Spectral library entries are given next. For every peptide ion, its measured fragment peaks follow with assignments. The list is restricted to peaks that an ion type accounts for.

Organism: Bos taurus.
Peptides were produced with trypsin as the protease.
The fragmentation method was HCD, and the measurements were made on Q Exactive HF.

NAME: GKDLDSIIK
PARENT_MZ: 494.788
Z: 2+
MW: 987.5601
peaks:
129.103 (Intensität 100) <y_1-H2O>
130.086 (Intensität 13) <y_1-NH3>
147.113 (Intensität 32) <y_1>
169.097 (Intensität 16) <b_2-NH3>
186.124 (Intensität 21) <b_2>
260.198 (Intensität 21) <y_2>
301.152 (Intensität 11) <b_3>
688.424 (Intensität 15) <y_6>
803.452 (Intensität 47) <y_7>
Probability correct: 0.99

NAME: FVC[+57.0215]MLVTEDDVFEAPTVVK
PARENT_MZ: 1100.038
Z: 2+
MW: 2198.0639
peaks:
133.043 (Intensität 22) <C(cam) immonium>
219.149 (Intensität 26) <a_2>
247.144 (Intensität 22) <b_2>
405.162 (Intensität 51) <internal C[+57.0215]ML>
407.174 (Intensität 100) <b_3>
504.230 (Intensität 23) <internal VC[+57.0215]ML>
538.212 (Intensität 26) <b_4>
543.349 (Intensität 99) <y_5>
614.385 (Intensität 46) <y_6>
651.295 (Intensität 37) <b_5>
890.506 (Intensität 25) <y_8>
1219.620 (Intensität 24) <y_11>
1348.655 (Intensität 24) <y_12>
1449.712 (Intensität 79) <y_13>
1548.780 (Intensität 58) <y_14>
1661.865 (Intensität 23) <y_15>
Probability correct: 0.99

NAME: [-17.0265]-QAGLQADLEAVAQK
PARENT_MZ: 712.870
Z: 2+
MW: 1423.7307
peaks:
147.113 (Intensität 36) <y_1>
258.146 (Intensität 25) <y_2-NH3>
325.187 (Intensität 86) <a_4>
346.209 (Intensität 68) <y_3>
353.182 (Intensität 59) <b_4>
370.212 (Intensität 25) <internal AGLQ>
445.279 (Intensität 37) <y_4>
481.238 (Intensität 44) <b_5>
516.316 (Intensität 37) <y_5>
552.275 (Intensität 27) <b_6>
645.360 (Intensität 28) <y_6>
758.438 (Intensität 32) <y_7>
873.469 (Intensität 66) <y_8>
944.503 (Intensität 100) <y_9>
1055.529 (Intensität 25) <y_10-NH3>
Probability correct: 0.99